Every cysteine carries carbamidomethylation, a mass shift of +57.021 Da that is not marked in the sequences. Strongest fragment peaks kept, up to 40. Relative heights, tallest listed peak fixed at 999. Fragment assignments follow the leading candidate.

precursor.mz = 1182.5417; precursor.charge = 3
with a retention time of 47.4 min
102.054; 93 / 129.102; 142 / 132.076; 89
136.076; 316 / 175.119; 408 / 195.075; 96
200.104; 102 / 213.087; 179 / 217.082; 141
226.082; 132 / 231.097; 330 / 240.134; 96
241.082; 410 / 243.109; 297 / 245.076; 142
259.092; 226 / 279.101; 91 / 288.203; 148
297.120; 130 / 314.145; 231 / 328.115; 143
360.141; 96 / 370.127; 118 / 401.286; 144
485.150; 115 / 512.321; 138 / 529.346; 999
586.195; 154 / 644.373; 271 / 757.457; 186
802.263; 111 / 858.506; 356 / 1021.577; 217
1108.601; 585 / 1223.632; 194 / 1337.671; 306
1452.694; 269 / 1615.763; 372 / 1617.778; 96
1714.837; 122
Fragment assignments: {"a1": 102.054, "immonium Y": 136.076, "y1": 175.119, "internal-QA": 200.104, "internal-DT": 217.082, "a2": 231.097, "b2-H2O": 241.082, "internal-NQ": 243.109, "internal-ED": 245.076, "b2": 259.092, "y2": 288.203, "internal-NQA": 314.145, "a3": 360.141, "b3-H2O": 370.127, "y3": 401.286, "b4-H2O": 485.150, "y4-NH3": 512.321, "y4": 529.346, "b5-H2O": 586.195, "y5": 644.373, "y6": 757.457, "y7": 858.506, "y8": 1021.577, "y9": 1108.601, "y10": 1223.632, "y11": 1337.671, "y12": 1452.694, "y13": 1615.763, "y14": 1714.837}
Leading candidate: EEEDTDTEEKQALNQAVYDNDSYTLDQLLR, almost certain, 99%
Modifications: none
Chemical formula: C148H229N39O62
Monoisotopic mass: 3544.5965 Da
Intensity explained: 85%
Backbone bonds with an ion: 15 of 29

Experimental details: Fragmented by HCD. No biological sample was used; the peptides were synthesised.